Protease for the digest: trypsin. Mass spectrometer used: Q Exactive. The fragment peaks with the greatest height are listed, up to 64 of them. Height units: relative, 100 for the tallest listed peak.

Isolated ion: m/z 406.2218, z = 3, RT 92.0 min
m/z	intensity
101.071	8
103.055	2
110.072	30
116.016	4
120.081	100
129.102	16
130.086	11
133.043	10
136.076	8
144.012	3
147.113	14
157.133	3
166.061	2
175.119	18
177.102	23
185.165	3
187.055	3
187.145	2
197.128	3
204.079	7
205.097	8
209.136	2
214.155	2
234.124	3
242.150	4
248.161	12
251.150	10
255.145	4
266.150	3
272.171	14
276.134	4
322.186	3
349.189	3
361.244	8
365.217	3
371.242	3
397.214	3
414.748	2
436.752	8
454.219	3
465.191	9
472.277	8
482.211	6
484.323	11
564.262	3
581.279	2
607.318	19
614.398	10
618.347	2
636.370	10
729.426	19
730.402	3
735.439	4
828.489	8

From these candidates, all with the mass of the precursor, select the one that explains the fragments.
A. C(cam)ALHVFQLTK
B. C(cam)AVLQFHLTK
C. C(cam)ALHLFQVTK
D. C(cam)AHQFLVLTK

A.

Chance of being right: 0.99
Peak labels: 101.071 [Imm-Q], 110.072 [Imm-H], 120.081 [Imm-F], 129.102 [y_1-H2O+], 130.086 [y_1-NH3+], 133.043 [a_1+], 147.113 [y_1+], 204.079 [a_2+], 214.155 [internal-QL-CO], 242.150 [internal-QL], 248.161 [y_2+], 251.150 [internal-LH], 276.134 [internal-FQ], 322.186 [internal-ALH], 361.244 [y_3+], 436.752 [y_7++], 454.219 [a_4+], 472.277 [y_4-NH3+], 482.211 [b_4+], 581.279 [b_5+], 636.370 [y_5+], 735.439 [y_6+]